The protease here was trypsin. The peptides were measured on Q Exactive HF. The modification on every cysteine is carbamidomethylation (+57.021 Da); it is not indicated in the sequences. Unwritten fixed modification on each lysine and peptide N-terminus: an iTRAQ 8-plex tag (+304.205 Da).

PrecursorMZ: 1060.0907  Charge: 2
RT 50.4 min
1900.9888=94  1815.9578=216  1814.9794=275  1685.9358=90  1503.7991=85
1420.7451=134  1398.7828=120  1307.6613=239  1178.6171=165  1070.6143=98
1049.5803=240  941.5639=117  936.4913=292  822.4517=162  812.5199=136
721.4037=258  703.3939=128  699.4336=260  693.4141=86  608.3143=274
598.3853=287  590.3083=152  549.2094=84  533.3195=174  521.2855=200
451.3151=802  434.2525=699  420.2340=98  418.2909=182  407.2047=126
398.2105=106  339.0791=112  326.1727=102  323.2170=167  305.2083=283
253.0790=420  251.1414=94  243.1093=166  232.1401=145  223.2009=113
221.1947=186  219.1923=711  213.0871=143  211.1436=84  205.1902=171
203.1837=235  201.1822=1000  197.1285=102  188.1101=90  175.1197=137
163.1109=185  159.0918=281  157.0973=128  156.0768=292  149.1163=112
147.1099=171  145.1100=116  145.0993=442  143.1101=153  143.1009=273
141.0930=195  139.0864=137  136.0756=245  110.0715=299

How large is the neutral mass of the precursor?
That works out to 2118.167 Da: (m/z − 1.00728) × 2.

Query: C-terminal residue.
Lysine (K)

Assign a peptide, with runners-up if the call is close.
1. ESSITNLEELTFK	confident

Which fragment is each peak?
451.3151 is y1 +K, 598.3853 is y2 +F, 699.4336 is y3 +T, 812.5199 is y4 +L, 941.5639 is y5 +E, 1070.6143 is y6 +E, 1398.7828 is y9 +TNL, 1685.9358 is y12 +SSI, 434.2525 is b1 +E, 521.2855 is b2 +S, 608.3143 is b3 +S, 721.4037 is b4 +I, 822.4517 is b5 +T, 936.4913 is b6 +N, 1049.5803 is b7 +L, 1178.6171 is b8 +E, 1307.6613 is b9 +E, 1420.7451 is b10 +L, 590.3083 is b3-H2O, 703.3939 is b4-H2O, 1503.7991 is b11-H2O

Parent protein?
Prophenoloxidase-1 (C7M84_021009, A0A3R7LRU7), residues 589 to 601; number of other genes with the same peptide: 3.

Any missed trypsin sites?
None were missed.

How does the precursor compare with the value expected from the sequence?
Calculation gives m/z 1060.0908, hence an error of -0.1 ppm.

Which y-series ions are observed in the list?
y1, y2, y3, y4, y5, y6, y9 and y12.